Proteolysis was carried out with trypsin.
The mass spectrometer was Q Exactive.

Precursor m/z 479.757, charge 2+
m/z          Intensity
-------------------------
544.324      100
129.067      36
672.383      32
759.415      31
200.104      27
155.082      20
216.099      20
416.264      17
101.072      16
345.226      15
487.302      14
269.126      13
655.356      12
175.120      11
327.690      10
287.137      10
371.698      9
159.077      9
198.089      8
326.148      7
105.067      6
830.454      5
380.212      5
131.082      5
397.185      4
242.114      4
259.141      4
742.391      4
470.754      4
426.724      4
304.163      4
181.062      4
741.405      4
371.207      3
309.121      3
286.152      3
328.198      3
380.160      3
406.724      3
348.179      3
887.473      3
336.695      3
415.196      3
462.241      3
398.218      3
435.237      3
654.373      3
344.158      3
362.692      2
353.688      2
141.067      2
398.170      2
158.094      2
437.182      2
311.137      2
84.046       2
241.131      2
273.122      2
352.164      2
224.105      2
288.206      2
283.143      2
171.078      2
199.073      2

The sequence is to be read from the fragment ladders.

Precursor neutral mass is 957.499 Da (m/z 479.757, charge state 2+).

y series from the C-terminal end, starting value H2O + H+ (19.018):
y1 175.120: +156.102 = R
y2 288.206: +113.086 = L/I
y3 345.226: +57.020 = G
y4 416.264: +71.038 = A
y5 487.302: +71.038 = A
y6 544.324: +57.022 = G
y7 672.383: +128.059 = Q
y8 759.415: +87.032 = S
y9 830.454: +71.039 = A
y10 887.473: +57.019 = G
Beyond the last y ion, up to the whole peptide (MH+): 71.03 = A

We read the b series from the N-terminus, starting from a proton (1.007):
b ion 129.067: +128.060 = possibly Q, or A + G (order not shown)
b ion 200.104: +71.037 = A
b ion 287.137: +87.033 = S
b ion 415.196: +128.059 = Q

The peptide assignment is AGASQGAAGLR, for which the calculated mass is 957.499 Da. The steps do not tell L from I, so the letters chosen there are not shown by the ladders.

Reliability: firm, 99%
What each peak is:
- 175.120: y1
- 288.206: y2
- 345.226: y3
- 416.264: y4
- 487.302: y5
- 544.324: y6
- 672.383: y7
- 336.695: y7++
- 759.415: y8
- 380.212: y8++
- 830.454: y9
- 887.473: y10
- 129.067: b2
- 200.104: b3
- 287.137: b4
- 415.196: b5
- 158.094: y1-NH3
- 328.198: y3-NH3
- 655.356: y7-NH3
- 741.405: y8-H2O
- 742.391: y8-NH3
- 371.207: y8-H2O++
- 371.698: y8-NH3++
- 406.724: y9-H2O++
- 435.237: y10-H2O++
- 269.126: b4-H2O
- 397.185: b5-H2O
- 398.170: b5-NH3
- 101.072: a2
- 259.141: a4
- 470.754: p-H2O++
- 131.082: int(AS-CO)
- 141.067: int(AS-H2O)
- 159.077: int(AS)
- 198.089: int(SQ-H2O)
- 216.099: int(SQ)
- 273.122: int(SQG)
- 344.158: int(GASQ)
- 84.046: imm(Q-NH3)